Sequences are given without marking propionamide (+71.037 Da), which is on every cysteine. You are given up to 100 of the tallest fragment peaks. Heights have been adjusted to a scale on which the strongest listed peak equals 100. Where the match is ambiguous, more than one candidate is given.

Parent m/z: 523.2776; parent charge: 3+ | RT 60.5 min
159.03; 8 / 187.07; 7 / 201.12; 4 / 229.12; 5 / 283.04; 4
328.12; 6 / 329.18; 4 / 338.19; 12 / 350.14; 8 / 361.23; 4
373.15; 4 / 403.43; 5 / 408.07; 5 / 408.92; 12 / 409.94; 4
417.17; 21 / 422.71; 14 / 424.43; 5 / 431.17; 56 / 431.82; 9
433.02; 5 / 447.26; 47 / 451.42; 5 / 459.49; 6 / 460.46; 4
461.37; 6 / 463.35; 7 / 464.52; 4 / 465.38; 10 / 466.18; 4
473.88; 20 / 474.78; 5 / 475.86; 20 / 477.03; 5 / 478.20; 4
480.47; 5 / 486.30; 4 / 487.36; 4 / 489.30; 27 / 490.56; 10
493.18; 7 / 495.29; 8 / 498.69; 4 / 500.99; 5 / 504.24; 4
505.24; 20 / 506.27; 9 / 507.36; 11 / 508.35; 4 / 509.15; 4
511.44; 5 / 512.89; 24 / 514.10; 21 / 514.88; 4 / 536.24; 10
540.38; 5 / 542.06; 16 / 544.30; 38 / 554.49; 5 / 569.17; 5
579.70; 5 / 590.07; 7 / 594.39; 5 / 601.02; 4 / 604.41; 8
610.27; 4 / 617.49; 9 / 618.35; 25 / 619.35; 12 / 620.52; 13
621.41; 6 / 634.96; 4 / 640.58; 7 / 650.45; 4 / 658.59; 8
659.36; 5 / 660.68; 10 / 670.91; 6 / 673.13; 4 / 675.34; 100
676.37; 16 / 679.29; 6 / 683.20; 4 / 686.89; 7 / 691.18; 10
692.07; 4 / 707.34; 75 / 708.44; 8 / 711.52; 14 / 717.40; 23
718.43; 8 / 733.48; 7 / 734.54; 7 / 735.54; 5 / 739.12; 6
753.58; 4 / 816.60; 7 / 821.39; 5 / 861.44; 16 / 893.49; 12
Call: VM(+15.99)ALIYWGEGAITK
Confidence: firm, 99%
Other contenders: none
Modifications: oxidation on M2; Formula: C73H114N16O20S; Mass error: -0.4 ppm; Bonds covered: 7 of 13; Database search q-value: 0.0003; Neutral mass: 1566.811 Da
Assignments: 159.03 W immonium; 229.12 b2-H2O; 338.19 y7++; 361.23 y3; 431.17 b4 or y8++; 447.26 b7++; 475.86 b8++; 489.30 y5; 512.89 y9++; 544.30 b5; 604.41 b11++; 618.35 y6; 619.35 y6 13C; 675.34 y7; 676.37 y7 13C; 707.34 b6; 708.44 b6 13C; 711.52 b13++; 861.44 y8; 893.49 b7

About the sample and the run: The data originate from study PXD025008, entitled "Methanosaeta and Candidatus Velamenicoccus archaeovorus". Conditions of this sample: run type: fraction series; organism: Methanosaeta and Candidatus Velamenicoccus archaeovorus (enrichment culture); material: cells; medium: methanogenic medium with limonene as carbon source; fraction: gel slice 10. Peptides were produced with trypsin as the protease. Mass spectrometer: LTQ Orbitrap Velos. Fragmentation method: CID. Low-resolution MS/MS; allow 0.5 m/z on fragment masses.